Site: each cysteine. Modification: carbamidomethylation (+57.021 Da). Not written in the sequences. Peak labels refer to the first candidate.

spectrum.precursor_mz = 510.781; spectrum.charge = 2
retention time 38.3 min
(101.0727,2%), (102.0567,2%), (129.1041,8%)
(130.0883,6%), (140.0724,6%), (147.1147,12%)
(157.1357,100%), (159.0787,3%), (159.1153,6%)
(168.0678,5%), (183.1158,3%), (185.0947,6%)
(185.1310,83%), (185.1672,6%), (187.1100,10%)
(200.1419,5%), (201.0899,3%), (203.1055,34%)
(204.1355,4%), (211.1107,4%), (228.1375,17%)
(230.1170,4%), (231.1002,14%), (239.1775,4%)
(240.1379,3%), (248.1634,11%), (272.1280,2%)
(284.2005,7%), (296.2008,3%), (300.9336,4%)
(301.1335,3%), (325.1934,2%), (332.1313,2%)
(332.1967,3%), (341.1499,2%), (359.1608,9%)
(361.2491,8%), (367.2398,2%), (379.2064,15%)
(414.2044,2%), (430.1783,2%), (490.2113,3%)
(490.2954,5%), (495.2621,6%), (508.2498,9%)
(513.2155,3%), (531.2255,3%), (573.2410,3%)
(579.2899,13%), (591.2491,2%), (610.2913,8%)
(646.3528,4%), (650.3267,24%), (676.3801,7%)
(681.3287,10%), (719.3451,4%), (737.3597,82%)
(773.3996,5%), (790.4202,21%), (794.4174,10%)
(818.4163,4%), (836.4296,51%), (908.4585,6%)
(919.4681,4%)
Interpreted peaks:
* 102.06 = imm(E)
* 129.10 = y1-H2O
* 130.09 = y1-NH3
* 147.11 = y1
* 157.14 = a2
* 159.08 = internal SA
* 159.12 = internal VS-CO
* 185.13 = b2
* 187.11 = internal VS
* 201.09 = internal AE
* 230.12 = internal SAA
* 248.16 = y2
* 272.13 = internal AAE
* 284.20 = b3
* 332.13 = internal AEM
* 359.16 = internal SAAE
* 379.21 = y3
* 508.25 = y4
* 579.29 = y5
* 650.33 = y6
* 719.35 = y7-H2O
* 737.36 = y7
* 773.40 = b8
* 818.42 = y8-H2O
* 836.43 = y8
Assignment: ALVSAAEMTK
Certainty: near certain, 99%
Mods: none
Chemical formula: C43H77N11O15S
Intensity explained: 66%
Backbone bonds with an ion: 8 of 9
Source protein: Class II fructose-bisphosphate aldolase (RAK27_14945, A0AAW9KCY8)
Protein positions: 2-11
Order not fixed by the main ion series: A1-L2

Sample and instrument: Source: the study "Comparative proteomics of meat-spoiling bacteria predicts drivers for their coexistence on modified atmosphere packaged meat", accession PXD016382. Sample details: material: bacterial cells; medium: meat simulation medium; time: exponential growth phase. Enzyme: trypsin. Fragmentation by HCD; spectra measured on Q Exactive HF-X.